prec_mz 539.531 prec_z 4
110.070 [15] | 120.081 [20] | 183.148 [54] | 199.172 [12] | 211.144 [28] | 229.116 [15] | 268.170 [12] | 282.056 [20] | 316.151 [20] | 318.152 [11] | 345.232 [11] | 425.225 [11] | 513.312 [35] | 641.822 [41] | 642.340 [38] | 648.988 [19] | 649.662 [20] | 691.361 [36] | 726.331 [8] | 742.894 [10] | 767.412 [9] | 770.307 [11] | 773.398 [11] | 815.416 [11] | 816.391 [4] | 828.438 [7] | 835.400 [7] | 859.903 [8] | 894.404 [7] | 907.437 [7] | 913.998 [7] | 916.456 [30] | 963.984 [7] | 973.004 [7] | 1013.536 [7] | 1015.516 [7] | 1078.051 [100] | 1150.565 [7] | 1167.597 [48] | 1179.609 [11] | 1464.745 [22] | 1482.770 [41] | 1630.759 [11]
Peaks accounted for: y5 513.312 | y7 773.398 | y10 1167.597 | y11²⁺ 641.822 | y12²⁺ 691.361 | y13 1482.770 | y14²⁺ 815.416 | y16²⁺ 916.456 | y17³⁺ 648.988 | b2 211.144 | y9-NH3 1013.536 | y10-NH3 1150.565 | y13-H2O 1464.745 | y16-H2O²⁺ 907.437 | y17-H2O²⁺ 963.984 | a2 183.148 | parent²⁺ 1078.051 | internal LDS 316.151 | immonium H 110.070 | immonium F 120.081
Suggested sequence: PLLDSFTVDHTRMEAPAVR, 99%
Modifications: none; Molecular formula: C94H151N27O29S; Theoretical neutral mass: 2154.0892 Da; Share of listed intensity explained: 68%; Backbone bonds with an ion: 9 of 18; Protein: S-ribosylhomocysteine lyase (luxS, Q8X902); Residues: 2-20; Residues whose order the peaks leave open: P1-L2, D4-S5, H10-R12, M13-E14, A15-R19

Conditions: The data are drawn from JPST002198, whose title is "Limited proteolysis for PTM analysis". Enzyme used for proteolysis: trypsin. Acquisition was done on TripleTOF 5600.